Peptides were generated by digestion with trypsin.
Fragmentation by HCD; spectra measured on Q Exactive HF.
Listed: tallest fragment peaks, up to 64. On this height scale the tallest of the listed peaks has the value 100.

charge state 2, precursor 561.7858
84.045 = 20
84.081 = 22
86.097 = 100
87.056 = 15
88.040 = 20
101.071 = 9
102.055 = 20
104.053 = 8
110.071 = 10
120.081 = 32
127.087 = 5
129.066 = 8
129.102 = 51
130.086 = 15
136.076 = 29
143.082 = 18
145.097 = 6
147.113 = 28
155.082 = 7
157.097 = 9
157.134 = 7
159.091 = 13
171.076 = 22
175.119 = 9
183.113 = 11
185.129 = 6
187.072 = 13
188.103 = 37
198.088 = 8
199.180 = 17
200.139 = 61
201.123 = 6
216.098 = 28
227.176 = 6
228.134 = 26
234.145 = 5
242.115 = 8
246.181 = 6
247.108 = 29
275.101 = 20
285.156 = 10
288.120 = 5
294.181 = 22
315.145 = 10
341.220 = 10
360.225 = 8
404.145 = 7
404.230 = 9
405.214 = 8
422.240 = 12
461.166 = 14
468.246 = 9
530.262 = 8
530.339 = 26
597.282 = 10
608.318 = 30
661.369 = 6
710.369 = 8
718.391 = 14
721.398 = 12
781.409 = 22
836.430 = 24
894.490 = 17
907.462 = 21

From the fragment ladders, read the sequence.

Precursor at m/z 561.7858 and 2+, hence neutral mass 1121.557 Da.

Stepping through the y ions from the C-terminus, beginning from water plus a proton (19.018):
y1 147.113: +128.095 = K
y2 294.181: +147.068 = F
y3 422.240: +128.059 = Q
y4 608.318: +186.078 = W
y5 721.398: +113.080 = L/I
y6 836.430: +115.032 = D
y7 907.462: +71.032 = A
Delta (MH+ - last y): 215.10 = a gap that may be N + T, or Q + S (this step gives no order)

Partial sequence: {215.10}ADLWQFK. I and L are not distinguished.

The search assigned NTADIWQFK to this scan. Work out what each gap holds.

Gap 215.10 -> NT (215.091)
Its calculated mass is 1121.551 Da, and the precursor gives 1121.557.

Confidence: 90%
Matched peaks: 84.045 (imm Q-NH3) | 84.081 (imm K-NH3) | 86.097 (imm L/I) | 87.056 (a1) | 88.040 (imm D) | 101.071 (imm Q) | 120.081 (imm F) | 129.102 (y1-H2O) | 130.086 (y1-NH3) | 147.113 (y1) | 159.091 (imm W) | 188.103 (a2) | 198.088 (b2-H2O) | 216.098 (b2) | 288.120 (internal-TAD) | 294.181 (y2) | 404.230 (y3-H2O) | 405.214 (y3-NH3) | 422.240 (y3) | 608.318 (y4) | 721.398 (y5) | 836.430 (y6) | 907.462 (y7)